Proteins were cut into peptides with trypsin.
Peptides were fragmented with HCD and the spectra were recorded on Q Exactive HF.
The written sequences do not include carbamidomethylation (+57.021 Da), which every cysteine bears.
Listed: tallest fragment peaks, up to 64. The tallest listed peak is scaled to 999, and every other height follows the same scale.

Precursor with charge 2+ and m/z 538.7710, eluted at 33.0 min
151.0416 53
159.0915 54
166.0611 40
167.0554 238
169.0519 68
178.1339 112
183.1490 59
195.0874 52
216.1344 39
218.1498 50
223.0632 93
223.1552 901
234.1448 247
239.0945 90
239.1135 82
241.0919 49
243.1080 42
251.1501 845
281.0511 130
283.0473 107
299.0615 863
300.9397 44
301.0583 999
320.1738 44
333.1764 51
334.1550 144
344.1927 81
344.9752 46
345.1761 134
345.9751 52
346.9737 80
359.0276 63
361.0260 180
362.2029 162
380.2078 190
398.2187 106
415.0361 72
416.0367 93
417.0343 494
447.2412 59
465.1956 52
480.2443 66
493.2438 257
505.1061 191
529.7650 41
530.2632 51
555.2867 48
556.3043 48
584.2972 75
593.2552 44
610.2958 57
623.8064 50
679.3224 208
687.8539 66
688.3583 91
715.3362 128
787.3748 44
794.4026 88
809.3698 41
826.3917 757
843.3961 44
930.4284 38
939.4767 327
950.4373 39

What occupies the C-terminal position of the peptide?
Lysine, written K.

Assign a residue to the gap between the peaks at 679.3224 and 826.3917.
The residue matching the gap of 147.0693 is phenylalanine (F), residue mass 147.0684.

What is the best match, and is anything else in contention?
* HLFWMQSK	99%

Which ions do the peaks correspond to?
m/z 159.0915: imm W
m/z 216.1344: y2-H2O
m/z 223.1552: a2
m/z 234.1448: y2
m/z 251.1501: b2
m/z 334.1550: int. FW
m/z 344.1927: y3-H2O
m/z 345.1761: y3-NH3
m/z 362.2029: y3
m/z 380.2078: b3-H2O
m/z 398.2187: b3
m/z 447.2412: int. LFW
m/z 465.1956: int. FWM
m/z 493.2438: y4
m/z 529.7650: p-H2O(2+)
m/z 530.2632: p-H2O(2+)+i
m/z 556.3043: a4
m/z 584.2972: b4
m/z 593.2552: int. FWMQ
m/z 679.3224: y5
m/z 715.3362: b5
m/z 809.3698: y6-NH3
m/z 826.3917: y6
m/z 843.3961: b6
m/z 930.4284: b7
m/z 939.4767: y7

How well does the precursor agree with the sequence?
The calculated m/z equals 538.7709; accordingly, the error equals +0.1 ppm.